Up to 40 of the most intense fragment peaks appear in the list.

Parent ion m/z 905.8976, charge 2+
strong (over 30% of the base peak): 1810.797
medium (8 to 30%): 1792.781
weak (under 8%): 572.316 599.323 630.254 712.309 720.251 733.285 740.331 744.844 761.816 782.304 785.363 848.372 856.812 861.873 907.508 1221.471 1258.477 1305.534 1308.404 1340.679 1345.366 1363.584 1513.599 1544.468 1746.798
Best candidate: not identified
Precursor neutral mass: 1809.781 Da

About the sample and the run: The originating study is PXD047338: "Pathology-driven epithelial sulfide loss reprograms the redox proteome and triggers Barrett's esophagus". Sample source (organism): Homo sapiens. Protease: trypsin. Which instrument? timsTOF Pro 2.